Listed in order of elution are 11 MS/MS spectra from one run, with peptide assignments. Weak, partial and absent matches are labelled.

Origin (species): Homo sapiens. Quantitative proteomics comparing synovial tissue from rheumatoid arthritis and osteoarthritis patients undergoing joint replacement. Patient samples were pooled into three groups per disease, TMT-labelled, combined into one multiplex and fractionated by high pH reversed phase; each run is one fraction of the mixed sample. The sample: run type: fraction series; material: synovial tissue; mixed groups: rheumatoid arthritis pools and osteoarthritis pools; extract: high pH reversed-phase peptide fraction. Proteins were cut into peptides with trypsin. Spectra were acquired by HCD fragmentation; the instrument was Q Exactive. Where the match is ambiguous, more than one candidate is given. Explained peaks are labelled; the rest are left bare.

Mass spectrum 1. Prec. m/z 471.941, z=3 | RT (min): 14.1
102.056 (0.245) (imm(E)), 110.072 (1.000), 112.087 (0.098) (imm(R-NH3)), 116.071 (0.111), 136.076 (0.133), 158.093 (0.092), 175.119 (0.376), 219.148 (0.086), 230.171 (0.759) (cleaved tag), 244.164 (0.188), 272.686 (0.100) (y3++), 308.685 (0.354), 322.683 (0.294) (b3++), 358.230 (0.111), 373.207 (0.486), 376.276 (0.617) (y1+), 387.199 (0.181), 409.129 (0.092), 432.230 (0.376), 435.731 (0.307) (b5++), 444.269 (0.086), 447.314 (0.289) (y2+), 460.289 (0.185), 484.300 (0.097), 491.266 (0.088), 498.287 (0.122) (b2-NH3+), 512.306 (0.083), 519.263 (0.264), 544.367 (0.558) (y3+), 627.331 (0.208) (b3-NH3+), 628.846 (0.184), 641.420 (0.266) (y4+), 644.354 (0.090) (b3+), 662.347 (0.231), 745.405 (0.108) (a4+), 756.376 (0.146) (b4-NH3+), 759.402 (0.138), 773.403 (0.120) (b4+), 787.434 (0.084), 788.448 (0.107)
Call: [TMT6plex]-REEEPPAK[TMT6plex]
Est. probability: 99%
Lower-ranked matches: n/a
Mods: a TMT 6/10/11-plex tag on the N-terminus and a TMT 6/10/11-plex tag on K8
Chemical formula: C56[13C]8H106N14[15N]2O19
Bonds covered: 5 of 7

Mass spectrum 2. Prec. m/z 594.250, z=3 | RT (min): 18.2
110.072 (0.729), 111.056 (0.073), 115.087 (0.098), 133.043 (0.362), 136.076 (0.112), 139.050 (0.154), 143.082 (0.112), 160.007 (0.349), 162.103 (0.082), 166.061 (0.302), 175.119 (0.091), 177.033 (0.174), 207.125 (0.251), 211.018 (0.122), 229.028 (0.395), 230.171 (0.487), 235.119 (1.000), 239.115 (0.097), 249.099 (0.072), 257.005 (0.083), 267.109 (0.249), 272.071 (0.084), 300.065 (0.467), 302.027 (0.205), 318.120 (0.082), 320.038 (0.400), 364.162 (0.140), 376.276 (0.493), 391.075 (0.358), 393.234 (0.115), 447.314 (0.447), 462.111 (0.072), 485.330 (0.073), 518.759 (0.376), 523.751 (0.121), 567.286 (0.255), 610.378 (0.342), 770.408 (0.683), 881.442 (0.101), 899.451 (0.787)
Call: no confident match

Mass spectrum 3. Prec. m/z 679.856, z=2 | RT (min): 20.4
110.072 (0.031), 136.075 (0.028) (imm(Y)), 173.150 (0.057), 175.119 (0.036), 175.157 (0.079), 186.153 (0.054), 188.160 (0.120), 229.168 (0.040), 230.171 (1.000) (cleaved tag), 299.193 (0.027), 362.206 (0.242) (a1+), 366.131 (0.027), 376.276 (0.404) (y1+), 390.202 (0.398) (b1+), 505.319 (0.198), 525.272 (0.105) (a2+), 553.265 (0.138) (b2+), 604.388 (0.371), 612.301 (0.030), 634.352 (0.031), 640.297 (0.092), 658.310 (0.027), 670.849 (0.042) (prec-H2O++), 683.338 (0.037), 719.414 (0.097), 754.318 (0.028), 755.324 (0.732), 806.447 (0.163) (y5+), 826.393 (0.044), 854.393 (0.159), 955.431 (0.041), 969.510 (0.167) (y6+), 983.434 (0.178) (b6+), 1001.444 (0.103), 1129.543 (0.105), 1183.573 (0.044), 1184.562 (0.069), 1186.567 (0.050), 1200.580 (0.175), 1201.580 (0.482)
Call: [TMT6plex]-C[Carbamidomethyl]YGGRC[Carbamidomethyl]K[TMT6plex]
Est. probability: 30%
Lower-ranked matches: n/a

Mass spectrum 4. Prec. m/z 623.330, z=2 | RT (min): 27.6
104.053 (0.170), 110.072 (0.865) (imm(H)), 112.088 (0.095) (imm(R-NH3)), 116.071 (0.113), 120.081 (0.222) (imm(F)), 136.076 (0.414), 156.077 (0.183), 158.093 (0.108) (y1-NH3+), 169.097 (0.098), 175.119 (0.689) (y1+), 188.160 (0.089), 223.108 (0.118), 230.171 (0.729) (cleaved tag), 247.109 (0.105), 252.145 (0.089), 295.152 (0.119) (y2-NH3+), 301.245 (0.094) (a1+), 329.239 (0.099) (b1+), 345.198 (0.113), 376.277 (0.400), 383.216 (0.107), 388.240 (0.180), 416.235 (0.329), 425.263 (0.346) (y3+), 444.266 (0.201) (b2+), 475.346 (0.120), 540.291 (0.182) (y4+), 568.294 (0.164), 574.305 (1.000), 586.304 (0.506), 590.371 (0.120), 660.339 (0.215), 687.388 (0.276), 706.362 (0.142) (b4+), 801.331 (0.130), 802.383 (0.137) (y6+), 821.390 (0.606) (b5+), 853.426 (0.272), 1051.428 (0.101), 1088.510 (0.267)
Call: [TMT6plex]-VDFDDIHR
Est. probability: 90%
Lower-ranked matches: n/a
Mods: a TMT 6/10/11-plex tag on the N-terminus
Chemical formula: C52[13C]4H85N14[15N]O17
Bonds covered: 5 of 7
Another precursor seems to contribute: [TMT6plex]-ASADLMSYC[Carbamidomethyl]EEHAR [z=3] - y3+ 383.216, b2+ 388.240, b4+ 574.305, b5+ 687.388, y6+ 801.331, y8+ 1051.428

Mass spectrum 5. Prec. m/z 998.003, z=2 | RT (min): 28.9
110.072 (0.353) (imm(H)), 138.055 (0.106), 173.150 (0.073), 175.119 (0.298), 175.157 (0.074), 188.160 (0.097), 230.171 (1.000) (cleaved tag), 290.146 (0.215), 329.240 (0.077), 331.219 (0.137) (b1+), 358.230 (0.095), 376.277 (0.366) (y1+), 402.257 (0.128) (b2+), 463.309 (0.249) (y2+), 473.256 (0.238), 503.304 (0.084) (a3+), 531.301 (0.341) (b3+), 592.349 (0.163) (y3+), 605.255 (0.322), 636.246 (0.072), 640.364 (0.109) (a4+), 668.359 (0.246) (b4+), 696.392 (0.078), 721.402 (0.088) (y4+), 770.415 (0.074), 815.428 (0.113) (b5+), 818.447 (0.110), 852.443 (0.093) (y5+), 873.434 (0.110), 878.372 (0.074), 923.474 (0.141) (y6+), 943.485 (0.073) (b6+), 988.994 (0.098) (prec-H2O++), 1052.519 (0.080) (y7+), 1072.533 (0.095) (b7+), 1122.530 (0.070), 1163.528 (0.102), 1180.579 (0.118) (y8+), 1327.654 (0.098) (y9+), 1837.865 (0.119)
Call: [TMT6plex]-TAEHFQEAMEESK[TMT6plex]
Est. probability: 99%
Lower-ranked matches: n/a
Mods: a TMT 6/10/11-plex tag on the N-terminus and a TMT 6/10/11-plex tag on K13
Chemical formula: C80[13C]8H137N19[15N]2O29S
Bonds covered: 12 of 12

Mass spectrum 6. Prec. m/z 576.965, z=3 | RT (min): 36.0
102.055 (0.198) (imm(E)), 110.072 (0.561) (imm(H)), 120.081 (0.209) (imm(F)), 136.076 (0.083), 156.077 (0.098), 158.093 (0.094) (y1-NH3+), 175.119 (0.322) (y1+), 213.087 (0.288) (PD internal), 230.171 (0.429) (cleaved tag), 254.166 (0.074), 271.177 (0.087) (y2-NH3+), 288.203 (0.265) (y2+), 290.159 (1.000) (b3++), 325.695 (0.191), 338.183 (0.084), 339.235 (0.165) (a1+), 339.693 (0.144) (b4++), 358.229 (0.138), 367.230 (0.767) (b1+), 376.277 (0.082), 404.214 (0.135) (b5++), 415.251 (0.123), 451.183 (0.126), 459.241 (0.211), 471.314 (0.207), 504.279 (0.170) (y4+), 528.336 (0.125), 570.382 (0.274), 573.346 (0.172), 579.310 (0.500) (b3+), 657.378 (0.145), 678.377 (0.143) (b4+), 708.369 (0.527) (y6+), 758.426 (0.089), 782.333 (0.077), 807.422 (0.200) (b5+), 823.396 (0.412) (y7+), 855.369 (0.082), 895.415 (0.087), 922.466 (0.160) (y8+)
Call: [TMT6plex]-HPDVEVDGFSELR
Est. probability: 99%
Lower-ranked matches: n/a
Mods: a TMT 6/10/11-plex tag on the N-terminus
Chemical formula: C73[13C]4H118N19[15N]O25
Bonds covered: 9 of 12

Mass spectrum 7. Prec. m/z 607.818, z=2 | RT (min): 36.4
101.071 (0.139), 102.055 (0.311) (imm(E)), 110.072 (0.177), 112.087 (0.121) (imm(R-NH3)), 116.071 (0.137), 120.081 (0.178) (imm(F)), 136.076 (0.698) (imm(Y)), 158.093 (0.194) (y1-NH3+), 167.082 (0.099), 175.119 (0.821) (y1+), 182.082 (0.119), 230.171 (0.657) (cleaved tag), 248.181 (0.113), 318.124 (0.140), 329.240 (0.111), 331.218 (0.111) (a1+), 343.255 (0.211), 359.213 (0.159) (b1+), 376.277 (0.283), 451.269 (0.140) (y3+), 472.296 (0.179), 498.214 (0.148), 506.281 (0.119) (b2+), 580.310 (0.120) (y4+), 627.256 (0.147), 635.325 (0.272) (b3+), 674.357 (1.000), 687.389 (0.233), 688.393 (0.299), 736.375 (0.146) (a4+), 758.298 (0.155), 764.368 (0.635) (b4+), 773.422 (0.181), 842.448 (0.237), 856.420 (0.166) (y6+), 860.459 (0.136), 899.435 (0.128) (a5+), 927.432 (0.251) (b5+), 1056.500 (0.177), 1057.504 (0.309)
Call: [TMT6plex]-EFEEYIR
Est. probability: 99%
Lower-ranked matches: n/a
Mods: a TMT 6/10/11-plex tag on the N-terminus
Chemical formula: C53[13C]4H84N11[15N]O17
Bonds covered: 6 of 6
Another precursor seems to contribute: [TMT6plex]-LESDVSAQMEYC[Carbamidomethyl]R [z=3] - b2+ 472.296, y3+ 498.214, y4+ 627.256, b4+ 674.357, y5+ 758.298, b5+ 773.422, b6+ 860.459

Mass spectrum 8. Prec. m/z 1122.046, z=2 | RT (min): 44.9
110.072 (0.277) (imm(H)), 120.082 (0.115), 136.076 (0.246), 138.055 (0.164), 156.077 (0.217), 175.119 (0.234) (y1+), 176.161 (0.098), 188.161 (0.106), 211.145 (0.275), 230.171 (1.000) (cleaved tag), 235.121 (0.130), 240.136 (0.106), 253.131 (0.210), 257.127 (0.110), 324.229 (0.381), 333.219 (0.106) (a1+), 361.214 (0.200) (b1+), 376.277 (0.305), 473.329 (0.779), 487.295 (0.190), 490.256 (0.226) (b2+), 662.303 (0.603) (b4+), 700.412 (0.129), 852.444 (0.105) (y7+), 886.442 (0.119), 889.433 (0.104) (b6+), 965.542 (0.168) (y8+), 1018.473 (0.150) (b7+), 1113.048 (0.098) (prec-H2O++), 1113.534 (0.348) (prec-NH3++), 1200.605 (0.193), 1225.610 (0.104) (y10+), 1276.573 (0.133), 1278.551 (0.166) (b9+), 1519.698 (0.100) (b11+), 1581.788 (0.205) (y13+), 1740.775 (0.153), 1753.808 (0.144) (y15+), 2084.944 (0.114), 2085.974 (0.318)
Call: [TMT6plex]-MEGDLNEMEIQLNHANR
Est. probability: 99%
Lower-ranked matches: n/a
Mods: a TMT 6/10/11-plex tag on the N-terminus
Chemical formula: C89[13C]4H152N27[15N]O32S2
Bonds covered: 9 of 16

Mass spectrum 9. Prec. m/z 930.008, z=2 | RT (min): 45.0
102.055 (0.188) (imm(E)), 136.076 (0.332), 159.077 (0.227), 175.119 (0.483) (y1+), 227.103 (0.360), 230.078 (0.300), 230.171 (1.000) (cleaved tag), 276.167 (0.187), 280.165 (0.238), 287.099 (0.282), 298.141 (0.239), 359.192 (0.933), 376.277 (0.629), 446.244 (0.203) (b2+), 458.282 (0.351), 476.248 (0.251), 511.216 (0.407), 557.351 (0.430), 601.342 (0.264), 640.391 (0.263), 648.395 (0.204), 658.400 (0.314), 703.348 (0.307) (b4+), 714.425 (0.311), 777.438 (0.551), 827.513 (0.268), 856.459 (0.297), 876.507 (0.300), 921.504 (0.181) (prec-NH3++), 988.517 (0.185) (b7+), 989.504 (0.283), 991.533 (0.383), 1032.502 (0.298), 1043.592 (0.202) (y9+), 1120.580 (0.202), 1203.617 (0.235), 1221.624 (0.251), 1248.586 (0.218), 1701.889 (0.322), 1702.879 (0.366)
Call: [TMT6plex]-SEQEITALEQNVIR
Est. probability: 90%
Lower-ranked matches: n/a
Mods: a TMT 6/10/11-plex tag on the N-terminus
Chemical formula: C76[13C]4H136N21[15N]O28
Bonds covered: 5 of 13

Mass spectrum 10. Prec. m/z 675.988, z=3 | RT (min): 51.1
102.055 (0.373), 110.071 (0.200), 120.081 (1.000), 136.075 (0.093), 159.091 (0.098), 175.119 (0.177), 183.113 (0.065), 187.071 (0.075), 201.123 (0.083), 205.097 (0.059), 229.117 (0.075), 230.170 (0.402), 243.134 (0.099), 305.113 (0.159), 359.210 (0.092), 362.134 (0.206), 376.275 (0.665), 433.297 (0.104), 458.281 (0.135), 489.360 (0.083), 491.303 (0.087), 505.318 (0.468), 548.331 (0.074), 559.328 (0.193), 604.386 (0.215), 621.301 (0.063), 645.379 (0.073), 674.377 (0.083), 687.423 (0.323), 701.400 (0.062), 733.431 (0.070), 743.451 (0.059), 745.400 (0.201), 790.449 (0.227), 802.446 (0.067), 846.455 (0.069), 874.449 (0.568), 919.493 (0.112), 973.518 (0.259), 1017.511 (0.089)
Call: unidentified

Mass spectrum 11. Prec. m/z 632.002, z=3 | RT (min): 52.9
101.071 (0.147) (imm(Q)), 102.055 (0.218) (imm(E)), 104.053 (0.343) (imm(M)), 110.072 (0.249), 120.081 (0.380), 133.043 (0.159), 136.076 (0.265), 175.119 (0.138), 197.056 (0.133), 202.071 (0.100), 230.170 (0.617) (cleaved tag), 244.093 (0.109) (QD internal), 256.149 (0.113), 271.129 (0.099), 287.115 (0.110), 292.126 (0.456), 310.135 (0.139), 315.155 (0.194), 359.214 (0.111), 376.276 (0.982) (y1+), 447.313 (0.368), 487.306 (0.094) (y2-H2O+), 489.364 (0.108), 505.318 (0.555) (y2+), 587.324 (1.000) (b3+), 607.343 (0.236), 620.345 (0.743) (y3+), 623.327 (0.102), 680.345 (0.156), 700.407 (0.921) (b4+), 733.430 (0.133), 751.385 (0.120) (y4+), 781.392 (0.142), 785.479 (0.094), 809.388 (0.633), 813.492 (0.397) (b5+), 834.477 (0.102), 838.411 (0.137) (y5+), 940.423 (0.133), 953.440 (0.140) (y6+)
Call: [TMT6plex]-LEDLLQDSMDEK[TMT6plex]
Est. probability: 99%
Lower-ranked matches: n/a
Mods: a TMT 6/10/11-plex tag on the N-terminus and a TMT 6/10/11-plex tag on K12
Chemical formula: C75[13C]8H138N16[15N]2O29S
Bonds covered: 9 of 11
Another precursor seems to contribute: [TMT6plex]-ETYGEMADC[Carbamidomethyl]C[Carbamidomethyl]AK[TMT6plex] [z=3] - y2+ 447.313, y3+ 607.343, b3+ 623.327, b4+ 680.345, b5+ 809.388, b6+ 940.423